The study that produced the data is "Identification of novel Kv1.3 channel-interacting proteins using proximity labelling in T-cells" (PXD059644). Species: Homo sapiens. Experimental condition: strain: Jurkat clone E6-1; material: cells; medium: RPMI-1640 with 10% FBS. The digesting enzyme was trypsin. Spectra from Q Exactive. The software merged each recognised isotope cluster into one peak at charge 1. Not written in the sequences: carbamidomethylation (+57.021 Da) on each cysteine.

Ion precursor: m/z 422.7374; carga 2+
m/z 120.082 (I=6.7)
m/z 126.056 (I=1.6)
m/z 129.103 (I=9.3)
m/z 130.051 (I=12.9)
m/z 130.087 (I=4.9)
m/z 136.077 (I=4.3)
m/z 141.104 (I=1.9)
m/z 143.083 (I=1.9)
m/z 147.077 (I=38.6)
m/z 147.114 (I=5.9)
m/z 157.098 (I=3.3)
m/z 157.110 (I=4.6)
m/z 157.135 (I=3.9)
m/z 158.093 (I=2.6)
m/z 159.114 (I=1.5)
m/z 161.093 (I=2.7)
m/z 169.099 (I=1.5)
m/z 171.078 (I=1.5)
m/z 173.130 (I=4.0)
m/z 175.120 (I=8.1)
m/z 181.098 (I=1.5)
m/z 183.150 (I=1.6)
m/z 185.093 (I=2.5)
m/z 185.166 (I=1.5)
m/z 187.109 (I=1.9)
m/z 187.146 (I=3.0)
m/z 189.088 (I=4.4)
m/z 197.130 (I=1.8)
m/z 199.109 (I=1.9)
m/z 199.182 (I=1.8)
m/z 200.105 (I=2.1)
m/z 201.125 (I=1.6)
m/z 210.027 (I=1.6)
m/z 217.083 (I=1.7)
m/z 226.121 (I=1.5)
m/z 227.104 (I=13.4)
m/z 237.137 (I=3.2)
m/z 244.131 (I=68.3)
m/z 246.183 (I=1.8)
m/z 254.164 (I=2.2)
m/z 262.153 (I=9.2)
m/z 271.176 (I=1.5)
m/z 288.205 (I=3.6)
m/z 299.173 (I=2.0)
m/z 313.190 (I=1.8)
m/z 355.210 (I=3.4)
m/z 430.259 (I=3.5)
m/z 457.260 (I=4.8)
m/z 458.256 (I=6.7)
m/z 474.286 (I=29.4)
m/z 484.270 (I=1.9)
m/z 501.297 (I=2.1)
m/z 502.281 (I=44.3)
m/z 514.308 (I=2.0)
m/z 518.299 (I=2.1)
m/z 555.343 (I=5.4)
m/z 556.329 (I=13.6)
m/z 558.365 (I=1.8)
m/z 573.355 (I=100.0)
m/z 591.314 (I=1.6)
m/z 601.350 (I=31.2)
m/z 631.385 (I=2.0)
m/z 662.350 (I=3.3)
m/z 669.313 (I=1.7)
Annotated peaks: {"Imm-F": 120.082, "y1-NH3": 130.051, "y1": 147.077, "int. PT-H2O": 181.098, "int. VP": 197.130, "int. PT": 199.109, "y2-H2O": 226.121, "y2-NH3": 227.104, "b2-NH3": 237.137, "y2": 244.131, "b2": 254.164, "b3": 355.210, "a4": 474.286, "b4-H2O": 484.270, "b4": 502.281, "a5": 573.355, "y5": 591.314, "b5": 601.350}
Match: RPTFVPQ
Confidence: 0.95
Modifications: none | Chemical formula: C39H61N11O10 | Calculated monoisotopic mass: 843.4603 Da | Mass error: -0.0 ppm | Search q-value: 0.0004 | Protein: Zinc finger CCCH-type antiviral protein 1 (ZC3HAV1, Q7Z2W4) | Protein's organism: Homo sapiens